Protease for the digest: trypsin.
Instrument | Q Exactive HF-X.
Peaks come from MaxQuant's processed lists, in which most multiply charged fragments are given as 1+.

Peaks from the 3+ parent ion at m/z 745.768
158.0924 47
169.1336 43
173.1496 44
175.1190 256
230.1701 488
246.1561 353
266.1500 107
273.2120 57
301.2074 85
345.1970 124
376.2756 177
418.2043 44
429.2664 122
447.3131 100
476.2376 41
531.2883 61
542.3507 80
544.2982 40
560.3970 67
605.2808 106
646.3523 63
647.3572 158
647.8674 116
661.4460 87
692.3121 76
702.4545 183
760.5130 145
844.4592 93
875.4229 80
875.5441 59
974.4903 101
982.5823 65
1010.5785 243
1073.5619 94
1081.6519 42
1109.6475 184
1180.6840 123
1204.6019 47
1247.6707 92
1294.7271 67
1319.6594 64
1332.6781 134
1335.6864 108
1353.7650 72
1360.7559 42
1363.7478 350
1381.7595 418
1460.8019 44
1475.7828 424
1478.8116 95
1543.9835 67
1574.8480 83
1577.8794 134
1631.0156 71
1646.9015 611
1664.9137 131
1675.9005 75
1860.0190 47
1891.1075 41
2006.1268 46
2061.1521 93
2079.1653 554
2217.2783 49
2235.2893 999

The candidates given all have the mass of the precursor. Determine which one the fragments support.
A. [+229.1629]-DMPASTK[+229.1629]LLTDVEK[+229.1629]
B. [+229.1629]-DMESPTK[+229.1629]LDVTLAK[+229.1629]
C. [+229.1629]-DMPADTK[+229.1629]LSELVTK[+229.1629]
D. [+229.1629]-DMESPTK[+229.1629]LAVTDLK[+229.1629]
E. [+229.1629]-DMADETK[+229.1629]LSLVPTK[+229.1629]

B, i.e. [+229.1629]-DMESPTK[+229.1629]LDVTLAK[+229.1629]. Matched b and y fragment ions: 6 for A, 19 for B, 5 for C, 12 for D and 5 for E.

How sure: 99%
Assigned peaks: {"intact tag": 230.1701, "b1": 345.1970, "y1": 376.2756, "y6-H2O++": 429.2664, "y2": 447.3131, "b2": 476.2376, "y3": 560.3970, "b3": 605.2808, "y4": 661.4460, "b4": 692.3121, "y5": 760.5130, "y6": 875.5441, "b7": 1247.6707, "b8": 1360.7559, "b9": 1475.7828, "y10": 1543.9835, "b10": 1574.8480, "y11": 1631.0156, "b11": 1675.9005, "b13": 1860.0190, "y13": 1891.1075, "prec": 2235.2893}